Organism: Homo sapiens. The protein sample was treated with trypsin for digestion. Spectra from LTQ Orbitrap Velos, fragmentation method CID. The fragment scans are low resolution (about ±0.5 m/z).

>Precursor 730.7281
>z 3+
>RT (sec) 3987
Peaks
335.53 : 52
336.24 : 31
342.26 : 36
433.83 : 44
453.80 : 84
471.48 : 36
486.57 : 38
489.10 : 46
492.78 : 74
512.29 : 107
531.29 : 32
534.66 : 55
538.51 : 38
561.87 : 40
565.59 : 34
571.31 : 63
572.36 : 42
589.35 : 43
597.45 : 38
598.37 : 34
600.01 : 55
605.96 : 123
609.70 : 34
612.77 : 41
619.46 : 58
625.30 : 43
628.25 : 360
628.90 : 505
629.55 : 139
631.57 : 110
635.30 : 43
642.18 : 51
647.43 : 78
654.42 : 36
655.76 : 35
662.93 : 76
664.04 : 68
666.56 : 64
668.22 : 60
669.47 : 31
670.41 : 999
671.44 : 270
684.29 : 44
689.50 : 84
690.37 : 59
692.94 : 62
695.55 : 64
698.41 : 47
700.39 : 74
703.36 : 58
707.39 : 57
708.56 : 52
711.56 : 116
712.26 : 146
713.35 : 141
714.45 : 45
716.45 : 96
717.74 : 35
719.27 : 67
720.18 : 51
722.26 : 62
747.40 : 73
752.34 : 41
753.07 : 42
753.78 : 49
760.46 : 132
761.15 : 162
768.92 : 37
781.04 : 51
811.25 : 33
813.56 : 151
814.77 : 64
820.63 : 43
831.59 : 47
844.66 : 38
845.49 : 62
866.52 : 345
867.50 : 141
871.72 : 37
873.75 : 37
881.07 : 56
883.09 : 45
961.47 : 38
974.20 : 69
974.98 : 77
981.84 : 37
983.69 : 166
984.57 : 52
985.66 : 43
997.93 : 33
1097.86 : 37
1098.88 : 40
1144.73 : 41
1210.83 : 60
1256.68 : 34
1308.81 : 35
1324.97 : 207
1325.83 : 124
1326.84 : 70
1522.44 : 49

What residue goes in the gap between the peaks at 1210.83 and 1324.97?
The gap amounts to 114.14; the matching residue is asparagine (N) at residue mass 114.04.

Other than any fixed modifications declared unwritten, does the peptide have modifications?
No reportable modification.

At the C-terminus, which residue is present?
Lysine, K.

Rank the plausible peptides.
* LLGESALEGINLNPVPSPNQK: firm, 99%

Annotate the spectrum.
605.96 = b12 2+; 662.93 = b13 2+; 670.41 = y6; 671.44 = y6 M+1; 689.50 = y13 2+; 711.56 = b14 2+; 761.15 = b15 2+; 813.56 = b8; 866.52 = y8; 867.50 = y8 M+1; 983.69 = b10; 984.57 = b10 M+1; 1210.83 = b12; 1324.97 = b13; 1325.83 = b13 M+1

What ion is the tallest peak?
m/z 670.41 is y6: the last 6 residues (PSPNQK), charge 1+.

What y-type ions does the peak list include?
y6, y8 and y13.

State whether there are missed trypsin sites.
No missed cleavages.

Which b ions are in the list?
b8, b10, b12, b13, b14 and b15.